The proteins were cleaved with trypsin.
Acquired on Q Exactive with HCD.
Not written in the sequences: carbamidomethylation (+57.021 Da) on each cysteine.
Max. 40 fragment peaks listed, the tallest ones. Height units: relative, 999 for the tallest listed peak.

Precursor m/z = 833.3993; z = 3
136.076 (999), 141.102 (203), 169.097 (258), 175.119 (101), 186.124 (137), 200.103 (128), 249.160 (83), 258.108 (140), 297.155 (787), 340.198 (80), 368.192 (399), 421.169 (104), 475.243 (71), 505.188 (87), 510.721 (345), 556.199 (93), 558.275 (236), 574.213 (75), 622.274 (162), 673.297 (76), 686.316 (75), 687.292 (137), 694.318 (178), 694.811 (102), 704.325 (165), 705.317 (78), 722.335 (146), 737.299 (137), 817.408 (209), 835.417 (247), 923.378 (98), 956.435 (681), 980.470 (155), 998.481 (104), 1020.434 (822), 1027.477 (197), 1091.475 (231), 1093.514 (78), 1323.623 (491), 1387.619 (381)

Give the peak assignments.
136.076 = Y immonium, 141.102 = int. PA-CO, 169.097 = int. PA, 175.119 = y1, 200.103 = int. AQ, 258.108 = b2, 297.155 = int. PAQ, 368.192 = int. PAQA, 421.169 = b3, 475.243 = y3, 505.188 = b4-NH3, 510.721 = y7 2+, 558.275 = y4-CH4SO, 622.274 = y4, 694.318 = y11 2+, 704.325 = b6-H2O, 722.335 = b6, 737.299 = y5, 817.408 = b7-H2O, 835.417 = b7, 923.378 = y6, 956.435 = y7-CH4SO, 980.470 = b8-H2O, 998.481 = b8, 1020.434 = y7, 1027.477 = y8-CH4SO, 1091.475 = y8, 1323.623 = y11-CH4SO, 1387.619 = y11

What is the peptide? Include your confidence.
1) QEYTSLLYIPAQAPWDM(ox)WNR (confident)

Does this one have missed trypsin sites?
Zero missed sites.

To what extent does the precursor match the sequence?
The computed m/z is 833.3985; the error is therefore +1.0 ppm.

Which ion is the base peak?
The peak at m/z 136.076 belongs to Y immonium, i.e. the immonium ion of tyrosine.